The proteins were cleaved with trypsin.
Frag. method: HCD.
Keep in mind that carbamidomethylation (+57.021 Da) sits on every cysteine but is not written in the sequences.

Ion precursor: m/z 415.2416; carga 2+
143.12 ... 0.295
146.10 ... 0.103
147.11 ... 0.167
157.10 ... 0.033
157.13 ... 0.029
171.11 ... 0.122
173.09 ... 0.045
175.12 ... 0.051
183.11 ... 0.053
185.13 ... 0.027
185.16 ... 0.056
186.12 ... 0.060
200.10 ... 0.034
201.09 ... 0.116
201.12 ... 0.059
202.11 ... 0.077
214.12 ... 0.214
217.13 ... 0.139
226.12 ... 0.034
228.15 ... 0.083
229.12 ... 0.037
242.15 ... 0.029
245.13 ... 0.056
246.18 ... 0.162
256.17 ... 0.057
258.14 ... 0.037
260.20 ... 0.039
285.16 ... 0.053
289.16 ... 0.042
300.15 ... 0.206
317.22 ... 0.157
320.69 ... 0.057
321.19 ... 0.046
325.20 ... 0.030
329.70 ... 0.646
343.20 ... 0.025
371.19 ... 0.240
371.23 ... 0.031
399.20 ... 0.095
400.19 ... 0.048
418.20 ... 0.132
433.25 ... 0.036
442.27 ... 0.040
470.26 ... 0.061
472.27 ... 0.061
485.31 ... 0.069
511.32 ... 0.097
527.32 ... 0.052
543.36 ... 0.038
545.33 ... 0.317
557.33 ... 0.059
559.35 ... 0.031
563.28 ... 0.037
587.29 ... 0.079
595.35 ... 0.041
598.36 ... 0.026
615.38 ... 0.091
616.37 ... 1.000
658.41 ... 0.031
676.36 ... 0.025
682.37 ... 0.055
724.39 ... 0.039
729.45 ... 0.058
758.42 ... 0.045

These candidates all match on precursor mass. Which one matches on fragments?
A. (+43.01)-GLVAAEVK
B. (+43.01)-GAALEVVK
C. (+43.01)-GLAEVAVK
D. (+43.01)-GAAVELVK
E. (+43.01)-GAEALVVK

(+43.01)-GLAEVAVK (C). Matched b and y ions by option: 5 for A, 4 for B, 8 for C, 4 for D and 4 for E.

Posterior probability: 99%
What each peak is: y1 = 147.11 | a2 = 186.12 | b2 = 214.12 | y2 = 246.18 | b3 = 285.16 | int(AEV) = 300.15 | y3 = 317.22 | int(AEVA) = 371.19 | y5-H2O = 527.32 | y5 = 545.33 | y6-H2O = 598.36 | y6 = 616.37 | y7 = 729.45